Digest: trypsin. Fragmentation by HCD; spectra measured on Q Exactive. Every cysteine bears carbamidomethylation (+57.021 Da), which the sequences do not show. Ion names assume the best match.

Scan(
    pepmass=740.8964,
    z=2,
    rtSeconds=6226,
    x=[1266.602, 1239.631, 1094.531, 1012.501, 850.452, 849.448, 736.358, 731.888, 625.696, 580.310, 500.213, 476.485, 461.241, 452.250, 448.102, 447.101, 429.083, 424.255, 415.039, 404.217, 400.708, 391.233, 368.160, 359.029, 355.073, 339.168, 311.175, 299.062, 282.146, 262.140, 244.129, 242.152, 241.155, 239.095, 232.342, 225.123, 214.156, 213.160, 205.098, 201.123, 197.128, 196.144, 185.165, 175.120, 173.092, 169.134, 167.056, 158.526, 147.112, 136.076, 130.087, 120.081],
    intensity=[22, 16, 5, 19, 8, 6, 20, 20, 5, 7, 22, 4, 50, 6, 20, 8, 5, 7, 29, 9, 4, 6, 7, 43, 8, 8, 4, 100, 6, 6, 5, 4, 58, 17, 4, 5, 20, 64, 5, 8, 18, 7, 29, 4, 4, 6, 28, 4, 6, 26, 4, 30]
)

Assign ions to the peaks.
147.112 (y1 +K), 262.140 (y2 +D), 736.358 (y6), 849.448 (y7 +I), 1012.501 (y8 +Y), 1239.631 (y11 +GGL), 242.152 (b2 +QL), 130.087 (y1-NH3), 244.129 (y2-H2O), 225.123 (b2-NH3), 282.146 (b3-NH3), 339.168 (b4-NH3), 452.250 (b5-NH3), 214.156 (a2), 731.888 (prec-H2O++), 120.081 (immonium F), 136.076 (immonium Y)

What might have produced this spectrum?
QLGGLYINFNVDK, firm

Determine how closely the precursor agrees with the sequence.
Error in ppm: +4.1 (calculated m/z 740.8934).